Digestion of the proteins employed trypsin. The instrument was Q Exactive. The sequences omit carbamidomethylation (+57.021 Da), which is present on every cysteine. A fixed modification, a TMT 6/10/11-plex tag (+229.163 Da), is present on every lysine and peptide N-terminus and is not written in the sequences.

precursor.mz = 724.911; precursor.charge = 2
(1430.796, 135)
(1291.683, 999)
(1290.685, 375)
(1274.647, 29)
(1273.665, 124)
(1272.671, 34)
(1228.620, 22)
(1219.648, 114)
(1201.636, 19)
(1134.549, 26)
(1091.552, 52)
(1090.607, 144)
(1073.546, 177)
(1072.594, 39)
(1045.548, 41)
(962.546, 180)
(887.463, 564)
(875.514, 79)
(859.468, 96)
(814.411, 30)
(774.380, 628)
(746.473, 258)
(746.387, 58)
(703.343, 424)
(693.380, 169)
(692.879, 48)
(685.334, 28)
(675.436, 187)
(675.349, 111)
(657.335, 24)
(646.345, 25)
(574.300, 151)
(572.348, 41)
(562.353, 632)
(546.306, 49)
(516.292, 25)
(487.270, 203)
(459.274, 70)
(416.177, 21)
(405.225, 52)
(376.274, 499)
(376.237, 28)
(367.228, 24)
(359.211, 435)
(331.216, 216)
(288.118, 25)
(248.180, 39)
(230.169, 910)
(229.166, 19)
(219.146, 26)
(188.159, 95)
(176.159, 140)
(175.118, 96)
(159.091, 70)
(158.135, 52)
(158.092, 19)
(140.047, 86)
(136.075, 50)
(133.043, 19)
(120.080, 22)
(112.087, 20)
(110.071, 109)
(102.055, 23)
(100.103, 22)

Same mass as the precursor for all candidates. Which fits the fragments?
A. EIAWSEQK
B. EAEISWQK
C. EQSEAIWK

Which one? C, EQSEAIWK. Counting the matched b and y ions gives 4 for A, 4 for B and 14 for C.

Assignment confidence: 0.99
Explained peaks:
- 102.06: Imm-E
- 159.09: Imm-W
- 230.17: whole tag
- 288.12: int(SEA)
- 331.22: a1
- 359.21: b1
- 376.27: y1
- 416.18: int(QSEA)
- 459.27: a2
- 487.27: b2
- 546.31: a3
- 562.35: y2
- 574.30: b3
- 675.35: a4
- 675.44: y3
- 685.33: b4-18
- 703.34: b4
- 746.39: a5
- 746.47: y4
- 774.38: b5
- 859.47: a6
- 875.51: y5
- 887.46: b6
- 962.55: y6
- 1045.55: a7
- 1072.59: y7-18
- 1073.55: b7
- 1090.61: y7